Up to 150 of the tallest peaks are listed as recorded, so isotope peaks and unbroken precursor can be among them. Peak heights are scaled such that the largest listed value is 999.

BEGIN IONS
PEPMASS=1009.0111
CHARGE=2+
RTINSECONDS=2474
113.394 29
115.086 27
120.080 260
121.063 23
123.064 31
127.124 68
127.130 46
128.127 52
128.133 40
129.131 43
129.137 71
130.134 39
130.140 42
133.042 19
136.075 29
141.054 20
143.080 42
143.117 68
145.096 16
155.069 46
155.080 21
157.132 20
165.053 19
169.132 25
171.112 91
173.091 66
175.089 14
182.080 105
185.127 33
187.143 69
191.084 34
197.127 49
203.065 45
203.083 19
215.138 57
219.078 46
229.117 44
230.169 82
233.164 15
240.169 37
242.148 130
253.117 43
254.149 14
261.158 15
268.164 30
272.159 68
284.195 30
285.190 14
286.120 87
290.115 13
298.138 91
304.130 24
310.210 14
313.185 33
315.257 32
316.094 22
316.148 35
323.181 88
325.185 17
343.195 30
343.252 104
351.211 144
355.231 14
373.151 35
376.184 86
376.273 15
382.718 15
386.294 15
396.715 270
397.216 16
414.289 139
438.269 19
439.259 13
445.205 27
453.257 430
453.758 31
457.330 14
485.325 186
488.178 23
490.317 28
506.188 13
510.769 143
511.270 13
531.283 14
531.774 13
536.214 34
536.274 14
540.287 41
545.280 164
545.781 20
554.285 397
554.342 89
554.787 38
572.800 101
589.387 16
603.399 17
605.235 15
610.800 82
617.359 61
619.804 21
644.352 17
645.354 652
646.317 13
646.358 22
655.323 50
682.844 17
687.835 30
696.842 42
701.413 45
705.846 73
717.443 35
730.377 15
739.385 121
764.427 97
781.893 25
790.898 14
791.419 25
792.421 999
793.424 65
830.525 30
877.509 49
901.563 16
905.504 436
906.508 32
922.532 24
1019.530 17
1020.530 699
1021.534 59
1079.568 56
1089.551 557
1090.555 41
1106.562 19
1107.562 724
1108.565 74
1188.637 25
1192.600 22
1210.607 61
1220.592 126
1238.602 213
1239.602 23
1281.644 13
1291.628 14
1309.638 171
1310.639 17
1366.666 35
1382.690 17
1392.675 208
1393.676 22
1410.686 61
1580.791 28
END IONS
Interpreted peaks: 182.080 y1 +Y, 253.117 y2 +A, 343.252 b1 +(+229.16)-L, 414.289 b2 +A, 485.325 b3 +A, 645.354 b4 +C(+57.02), 792.421 b5 +F, 905.504 b6 +L, 1020.530 b7 +D, 1107.562 b8 +S, 1238.602 b9 +M, 1309.638 b10 +A, 1410.686 b11 +T, 1580.791 b13 +LG, 1089.551 b8-H2O, 1220.592 b9-H2O, 1291.628 b10-H2O, 1392.675 b11-H2O, 315.257 a1, 386.294 a2, 457.330 a3, 617.359 a4, 764.427 a5, 877.509 a6, 1079.568 a8, 1210.607 a9, 1281.644 a10, 1382.690 a11, 115.086 internal-AA-CO, 143.080 internal-AA, 143.117 internal-LG-CO, 145.096 internal-AT-CO, 155.080 internal-AT-H2O, 157.132 internal-LA-CO, 171.112 internal-LG, 173.091 internal-AT, 175.089 internal-MA-CO, 185.127 internal-LA, 187.143 internal-TL-CO, 191.084 internal-SM-CO, 197.127 internal-TL-H2O, 203.065 internal-DS, 203.083 internal-MA, 215.138 internal-TL, 219.078 internal-SM, 229.117 internal-LD, 233.164 internal-FL-CO, 242.148 internal-GLA, 254.149 internal-TLG-H2O, 261.158 internal-FL, 272.159 internal-TLG, 284.195 internal-LGL, 286.120 internal-MAT-H2O, 290.115 internal-SMA, 298.138 internal-LDS-H2O, 304.130 internal-MAT, 313.185 internal-GLAA, 316.148 internal-LDS, 343.195 internal-ATLG, 355.231 internal-LGLA, 376.184 internal-FLD, 536.214 internal-C(+57.02)FLD, 120.080 imm. F, 133.042 imm. C(cam), 136.075 imm. Y, 230.169 intact tag, 127.124 reporter ion, 127.130 reporter ion, 128.127 reporter ion, 128.133 reporter ion, 129.131 reporter ion, 129.137 reporter ion, 130.134 reporter ion, 130.140 reporter ion, 646.358 b4 isotope, 793.424 b5 isotope, 906.508 b6 isotope, 1021.534 b7 isotope, 1090.555 b8-H2O isotope, 1108.565 b8 isotope, 1239.602 b9 isotope, 1310.639 b10 isotope, 1393.676 b11-H2O isotope
First choice: (+229.16)-LAAC(+57.02)FLDSMATLGLAAY
Probability: 99%
Not ruled out: none in contention
Modifications: a TMT 6/10/11-plex tag on the N-terminus and carbamidomethylation on C4
Chemical formula: C88[13C]4H146N19[15N]O26S2
Calculated monoisotopic mass: 2016.0263 Da
Mass error: -9.2 ppm
Matched intensity: 71%
Bonds covered: 14 of 16
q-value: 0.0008
Neutral mass: 2016.008 Da
Residues the ladder does not order: L12-G13, L14-A15

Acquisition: Proteins were proteolysed with trypsin. Spectra were acquired by HCD fragmentation.